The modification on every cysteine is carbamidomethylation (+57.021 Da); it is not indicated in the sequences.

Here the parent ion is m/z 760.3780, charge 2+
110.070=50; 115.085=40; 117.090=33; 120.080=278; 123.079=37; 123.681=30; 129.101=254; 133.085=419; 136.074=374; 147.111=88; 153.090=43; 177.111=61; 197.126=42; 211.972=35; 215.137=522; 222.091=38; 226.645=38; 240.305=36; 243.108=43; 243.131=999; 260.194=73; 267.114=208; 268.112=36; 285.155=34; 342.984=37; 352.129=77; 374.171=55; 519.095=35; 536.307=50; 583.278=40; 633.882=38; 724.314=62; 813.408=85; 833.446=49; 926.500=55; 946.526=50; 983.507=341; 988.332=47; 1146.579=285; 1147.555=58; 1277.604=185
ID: LEMYGINYFEIK (99%)
Mods: none
Molecular formula: C72H106N14O20S
Theoretical neutral mass: 1518.7429 Da
Taxon: Homo sapiens
Peaks accounted for: 147.111 [y1], 260.194 [y2], 536.307 [y4], 813.408 [y6], 926.500 [y7], 983.507 [y8], 1146.579 [y9], 1277.604 [y10], 243.131 [b2], 374.171 [b3], 129.101 [y1-18], 215.137 [a2], 285.155 [internal GIN], 352.129 [internal MYG], 120.080 [imm F], 136.074 [imm Y]

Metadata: organism=Homo sapiens. Fragmented using HCD.